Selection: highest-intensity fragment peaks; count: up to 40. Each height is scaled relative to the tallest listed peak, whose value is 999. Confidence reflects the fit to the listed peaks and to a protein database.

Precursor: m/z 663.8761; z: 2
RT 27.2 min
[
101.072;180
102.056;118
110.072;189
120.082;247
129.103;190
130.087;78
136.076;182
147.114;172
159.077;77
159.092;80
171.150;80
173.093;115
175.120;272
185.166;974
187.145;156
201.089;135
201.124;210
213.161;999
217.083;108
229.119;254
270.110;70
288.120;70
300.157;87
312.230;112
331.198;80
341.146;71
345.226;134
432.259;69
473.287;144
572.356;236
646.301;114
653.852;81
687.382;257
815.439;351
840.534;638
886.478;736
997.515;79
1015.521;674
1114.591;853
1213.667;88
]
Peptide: IVVEAQDVQGLR (very strong, 99%)
Modified residues: none | Calculated mass: 1325.7303 Da | Intensity explained: 72% | Bonds covered: 10 of 11 | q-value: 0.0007 | Organism: Equus caballus
Matched peaks:
ion	m/z
y1+	175.12
y3+	345.23
y4+	473.29
y5+	572.36
y6+	687.38
y7+	815.44
y8+	886.48
y9+	1015.52
y10+	1114.59
y11+	1213.67
b2+	213.16
b3+	312.23
y9-H2O+	997.52
a2+	185.17
internal EA-CO	173.09
internal EA	201.09
internal VE-CO	201.12
internal VE	229.12
internal VEA	300.16
imm(Q)	101.07
imm(E)	102.06

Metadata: Sample species: Equus caballus. Digestion of the proteins employed trypsin. MS instrument: Q Exactive HF | fragmentation: HCD.